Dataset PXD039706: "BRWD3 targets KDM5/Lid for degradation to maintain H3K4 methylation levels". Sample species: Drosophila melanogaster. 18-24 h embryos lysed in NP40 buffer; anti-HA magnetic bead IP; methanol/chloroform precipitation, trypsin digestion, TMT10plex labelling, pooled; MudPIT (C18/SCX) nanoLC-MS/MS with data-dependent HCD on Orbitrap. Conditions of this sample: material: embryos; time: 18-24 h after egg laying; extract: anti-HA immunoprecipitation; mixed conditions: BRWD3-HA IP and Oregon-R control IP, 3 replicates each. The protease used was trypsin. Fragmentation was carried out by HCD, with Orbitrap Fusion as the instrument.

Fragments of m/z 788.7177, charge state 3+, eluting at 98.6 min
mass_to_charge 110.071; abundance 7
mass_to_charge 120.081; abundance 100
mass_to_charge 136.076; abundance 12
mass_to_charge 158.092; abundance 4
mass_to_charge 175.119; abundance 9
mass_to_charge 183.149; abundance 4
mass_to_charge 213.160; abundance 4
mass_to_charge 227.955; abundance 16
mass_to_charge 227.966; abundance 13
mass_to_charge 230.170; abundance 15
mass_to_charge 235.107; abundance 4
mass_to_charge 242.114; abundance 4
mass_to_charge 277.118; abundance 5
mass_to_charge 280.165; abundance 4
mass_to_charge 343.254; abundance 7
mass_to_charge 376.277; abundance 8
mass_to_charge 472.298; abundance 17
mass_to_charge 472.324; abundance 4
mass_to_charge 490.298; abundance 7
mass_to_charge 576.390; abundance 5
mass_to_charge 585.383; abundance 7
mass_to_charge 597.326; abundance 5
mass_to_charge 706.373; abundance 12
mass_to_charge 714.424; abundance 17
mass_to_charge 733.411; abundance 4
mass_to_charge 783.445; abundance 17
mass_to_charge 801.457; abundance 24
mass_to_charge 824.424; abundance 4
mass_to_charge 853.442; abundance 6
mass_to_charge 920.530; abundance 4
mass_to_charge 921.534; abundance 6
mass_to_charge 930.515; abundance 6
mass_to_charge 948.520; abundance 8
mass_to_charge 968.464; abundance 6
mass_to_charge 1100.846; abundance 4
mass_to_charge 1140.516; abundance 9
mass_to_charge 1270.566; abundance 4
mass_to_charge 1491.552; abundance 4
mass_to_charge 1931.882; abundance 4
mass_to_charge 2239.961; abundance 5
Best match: [+229.1629]-IEIESFFEGDDFSETLTR (confident, 99%)
Modified residues: a TMT 6/10/11-plex tag on the N-terminus
Elemental formula: C103[13C]4H159N22[15N]O37
Calculated mass: 2363.1372 Da
Matched intensity: 71%
Cleavages seen: 12 of 17
Species: Drosophila melanogaster
Measured neutral mass: 2363.131 Da
Residues the ladder does not order: F7-E8, G9-D10, S13-E14, T15-T17
Peak assignments:
- 120.081: imm(F)
- 158.092: y1-NH3
- 175.119: y1
- 230.170: intact tag
- 235.107: SF internal
- 277.118: FE internal
- 343.254: b1
- 472.298: b2
- 490.298: y4
- 585.383: b3
- 706.373: y6
- 714.424: b4
- 783.445: b5-H2O
- 801.457: b5
- 853.442: y7
- 920.530: a6
- 930.515: b6-H2O
- 948.520: b6
- 968.464: y8
- 1140.516: y10